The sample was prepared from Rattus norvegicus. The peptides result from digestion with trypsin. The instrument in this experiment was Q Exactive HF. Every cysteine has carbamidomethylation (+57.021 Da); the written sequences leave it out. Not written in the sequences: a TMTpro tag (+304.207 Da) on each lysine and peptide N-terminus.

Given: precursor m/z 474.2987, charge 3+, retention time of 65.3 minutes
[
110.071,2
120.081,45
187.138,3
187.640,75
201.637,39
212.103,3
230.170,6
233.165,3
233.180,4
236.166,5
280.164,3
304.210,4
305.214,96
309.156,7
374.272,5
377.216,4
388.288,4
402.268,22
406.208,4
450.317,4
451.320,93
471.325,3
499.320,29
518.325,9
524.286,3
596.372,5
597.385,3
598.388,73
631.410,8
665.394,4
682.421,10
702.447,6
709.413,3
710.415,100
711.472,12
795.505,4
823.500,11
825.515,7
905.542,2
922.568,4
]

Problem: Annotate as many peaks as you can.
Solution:
y1: 451.320
y2: 598.388
y3: 711.472
y4: 825.515
y5: 922.568
b1: 402.268
b2: 499.320
b3: 596.372
b4: 710.415
b5: 823.500
y5-NH3: 905.542
a1: 374.272
a2: 471.325
a4: 682.421
a5: 795.505
int PN: 212.103
int PPN: 309.156
F immonium: 120.081
tag ion: 305.214

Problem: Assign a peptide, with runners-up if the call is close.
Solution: PPPNLFK (secure, 99%)

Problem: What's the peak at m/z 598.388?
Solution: What appears at m/z 598.388 is y2, namely the last 2 residues (FK), charge 1+.

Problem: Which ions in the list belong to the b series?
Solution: b1, b2, b3, b4 and b5.

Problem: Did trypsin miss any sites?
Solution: No, none.